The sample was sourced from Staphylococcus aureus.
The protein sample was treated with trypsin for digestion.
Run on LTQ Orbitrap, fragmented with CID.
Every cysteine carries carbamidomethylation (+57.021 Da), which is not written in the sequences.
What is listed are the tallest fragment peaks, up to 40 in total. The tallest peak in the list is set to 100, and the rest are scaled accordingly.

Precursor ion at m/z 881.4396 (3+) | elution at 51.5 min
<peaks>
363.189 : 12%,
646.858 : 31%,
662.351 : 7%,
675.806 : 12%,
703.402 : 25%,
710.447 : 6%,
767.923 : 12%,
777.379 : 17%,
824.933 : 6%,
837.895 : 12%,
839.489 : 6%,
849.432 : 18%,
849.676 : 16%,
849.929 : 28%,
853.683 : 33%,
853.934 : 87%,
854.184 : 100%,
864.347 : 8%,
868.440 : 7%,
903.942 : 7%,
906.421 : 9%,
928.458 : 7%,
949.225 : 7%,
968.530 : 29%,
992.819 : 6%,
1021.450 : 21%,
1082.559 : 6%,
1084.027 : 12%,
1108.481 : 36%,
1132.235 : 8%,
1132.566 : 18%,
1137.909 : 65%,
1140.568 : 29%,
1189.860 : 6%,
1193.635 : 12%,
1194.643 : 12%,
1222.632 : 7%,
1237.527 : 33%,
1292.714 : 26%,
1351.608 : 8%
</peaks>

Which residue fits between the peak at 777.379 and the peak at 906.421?
The gap amounts to 129.042; the matching residue is glutamate (E) at residue mass 129.043.

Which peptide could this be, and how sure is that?
LPSVSLLEEPQVIESDEDWITDK (prob. 99%)

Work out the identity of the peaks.
363.189,y3
662.351,y5
675.806,y11^2+
710.447,b7
777.379,y6
837.895,y14^2+
839.489,b8
906.421,y7
968.530,b9
1021.450,y8
1108.481,y9
1193.635,b11
1194.643,b11 isotope
1237.527,y10
1292.714,b12